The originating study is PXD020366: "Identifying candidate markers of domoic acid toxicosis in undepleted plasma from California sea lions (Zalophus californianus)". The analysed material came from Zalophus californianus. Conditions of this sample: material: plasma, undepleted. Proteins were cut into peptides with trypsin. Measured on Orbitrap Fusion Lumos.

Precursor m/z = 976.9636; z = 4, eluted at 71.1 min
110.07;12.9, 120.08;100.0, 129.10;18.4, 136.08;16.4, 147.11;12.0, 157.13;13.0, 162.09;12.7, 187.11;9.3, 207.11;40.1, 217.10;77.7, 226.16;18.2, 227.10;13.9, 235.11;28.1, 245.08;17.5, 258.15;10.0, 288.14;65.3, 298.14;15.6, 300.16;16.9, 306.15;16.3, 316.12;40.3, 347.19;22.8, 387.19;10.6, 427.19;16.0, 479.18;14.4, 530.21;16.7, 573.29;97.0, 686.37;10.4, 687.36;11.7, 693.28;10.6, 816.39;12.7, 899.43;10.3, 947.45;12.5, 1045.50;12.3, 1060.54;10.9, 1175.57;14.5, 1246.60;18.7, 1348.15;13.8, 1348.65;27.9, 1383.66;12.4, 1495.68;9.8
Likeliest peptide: FSALDVDEAYVPKEFNAETFTFHADLC[+57.0215]TLPEAEK
Chance of being right: 0.90
PTMs: carbamidomethylation on C27 | Monoisotopic mass: 3903.8189 Da | Precursor mass error: +1.6 ppm | Cleavages seen: 13 of 33 | Species: Zalophus californianus | Measured neutral mass: 3903.825 Da | Cleavage: one end was not made by the enzyme | Residues whose order the peaks leave open: F1-S2, L4-V11, P12-F20, T21-F22, C27-T28, P30-E31, A32-E33
Peaks accounted for: {"110.07": "imm. H", "120.08": "imm. F", "129.10": "y1-H2O", "136.08": "imm. Y", "147.11": "y1", "207.11": "a2", "217.10": "b2-H2O", "226.16": "internal PK", "227.10": "internal PE", "235.11": "b2", "245.08": "internal DE", "258.15": "y2-H2O", "288.14": "b3-H2O", "298.14": "internal PEA", "300.16": "internal ALD", "306.15": "b3", "316.12": "internal DEA", "347.19": "y3", "387.19": "internal SALD", "427.19": "internal PEAE", "479.18": "internal DEAY", "573.29": "y5", "686.37": "y6", "816.39": "y14^2+", "947.45": "y8", "1060.54": "y9", "1175.57": "y10", "1246.60": "y11", "1348.15": "y23^2+", "1348.65": "y23^2+ isotope", "1383.66": "y12"}